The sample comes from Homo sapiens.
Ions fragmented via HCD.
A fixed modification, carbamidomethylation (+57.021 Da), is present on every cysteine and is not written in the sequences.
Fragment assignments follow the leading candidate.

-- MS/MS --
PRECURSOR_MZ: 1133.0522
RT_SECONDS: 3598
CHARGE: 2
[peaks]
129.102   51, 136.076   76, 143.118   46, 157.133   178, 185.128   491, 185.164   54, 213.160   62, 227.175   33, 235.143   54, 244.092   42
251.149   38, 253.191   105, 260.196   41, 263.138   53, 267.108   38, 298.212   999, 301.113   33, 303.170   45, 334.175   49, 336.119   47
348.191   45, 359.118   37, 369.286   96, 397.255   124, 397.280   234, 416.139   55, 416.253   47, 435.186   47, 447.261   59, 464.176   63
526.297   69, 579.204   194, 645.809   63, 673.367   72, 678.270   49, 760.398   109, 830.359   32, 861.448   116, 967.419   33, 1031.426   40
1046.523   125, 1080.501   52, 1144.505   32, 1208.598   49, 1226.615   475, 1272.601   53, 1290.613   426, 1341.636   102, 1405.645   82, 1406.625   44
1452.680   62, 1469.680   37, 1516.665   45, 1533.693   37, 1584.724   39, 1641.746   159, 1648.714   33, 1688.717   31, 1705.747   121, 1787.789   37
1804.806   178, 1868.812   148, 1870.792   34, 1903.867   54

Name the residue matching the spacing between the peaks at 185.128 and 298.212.
The peaks are 113.084 apart, matching leucine or isoleucine (L/I) with residue mass 113.084.

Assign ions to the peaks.
260.196 (y2); 397.255 (y3); 526.297 (y4); 673.367 (y5); 760.398 (y6); 861.448 (y7); 1046.523 (y9); 1290.613 (y11); 645.809 (y11++); 1405.645 (y12); 1533.693 (y13); 1648.714 (y14); 1705.747 (y15); 185.128 (b2); 298.212 (b3); 397.280 (b4); 129.102 (y1-H2O); 1226.615 (y11-CH4SO); 1272.601 (y11-H2O); 1341.636 (y12-CH4SO); 1516.665 (y13-NH3); 1584.724 (y14-CH4SO); 1641.746 (y15-CH4SO); 1688.717 (y15-NH3); 1804.806 (y16-CH4SO); 1903.867 (y17-CH4SO); 157.133 (a2); 369.286 (a4); 185.164 (internal-IV-CO); 213.160 (internal-IV); 227.175 (internal-LI); 235.143 (internal-VY-CO); 244.092 (internal-DQ); 251.149 (internal-HL); 263.138 (internal-VY); 267.108 (internal-EH); 301.113 (internal-GDQ); 336.119 (internal-YGD); 359.118 (internal-DQD); 416.139 (internal-GDQD); 435.186 (internal-VYGD); 464.176 (internal-YGDQ); 136.076 (Imm-Y)

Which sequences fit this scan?
ALIVYGDQDPM[+15.9949]GQTSFEHLK
How sure: 99%